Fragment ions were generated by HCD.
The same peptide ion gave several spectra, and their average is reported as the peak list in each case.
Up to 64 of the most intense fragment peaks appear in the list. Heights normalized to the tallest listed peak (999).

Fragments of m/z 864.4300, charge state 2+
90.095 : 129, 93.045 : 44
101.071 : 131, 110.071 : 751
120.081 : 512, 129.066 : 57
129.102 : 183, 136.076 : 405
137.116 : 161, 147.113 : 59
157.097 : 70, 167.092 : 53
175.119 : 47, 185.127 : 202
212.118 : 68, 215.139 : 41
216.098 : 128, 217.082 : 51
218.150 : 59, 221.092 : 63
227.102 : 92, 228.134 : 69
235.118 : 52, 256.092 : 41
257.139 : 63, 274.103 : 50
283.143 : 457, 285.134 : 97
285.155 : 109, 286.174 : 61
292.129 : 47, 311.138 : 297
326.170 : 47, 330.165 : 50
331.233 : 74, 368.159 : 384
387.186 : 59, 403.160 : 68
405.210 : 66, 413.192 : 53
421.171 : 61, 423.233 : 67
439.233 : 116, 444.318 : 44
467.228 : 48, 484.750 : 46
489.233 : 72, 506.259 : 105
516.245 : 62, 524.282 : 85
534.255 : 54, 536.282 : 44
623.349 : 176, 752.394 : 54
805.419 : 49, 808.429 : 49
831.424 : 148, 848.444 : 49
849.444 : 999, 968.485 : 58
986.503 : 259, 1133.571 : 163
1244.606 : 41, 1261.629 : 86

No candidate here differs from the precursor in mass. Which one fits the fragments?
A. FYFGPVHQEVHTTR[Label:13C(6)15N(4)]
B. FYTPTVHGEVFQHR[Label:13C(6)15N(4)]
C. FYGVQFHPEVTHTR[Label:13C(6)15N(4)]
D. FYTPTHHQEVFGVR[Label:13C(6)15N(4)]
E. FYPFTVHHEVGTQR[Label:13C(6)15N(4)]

(C)

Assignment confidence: almost certain, 99%
Explained peaks:
y1	185.127
y2	286.174
y3	423.233
y4	524.282
y5	623.349
y6	752.394
y7	849.444
y8	986.503
y9	1133.571
y10	1261.629
b2	311.138
b3	368.159
b4	467.228
y8-H2O	968.485
y8-H2O^2	484.750
y10-NH3	1244.606
a2	283.143
a4	439.233
int(GV-CO)	129.102
int(GV)	157.097
int(YG)	221.092
int(PE)	227.102
int(VQ)	228.134
int(HP)	235.118
int(FH-CO)	257.139
int(FH)	285.134
int(GVQ)	285.155
int(PEV)	326.170
int(EVT)	330.165
int(QFH)	413.192
imm. Q	101.071
imm. H	110.071
imm. F	120.081
imm. Y	136.076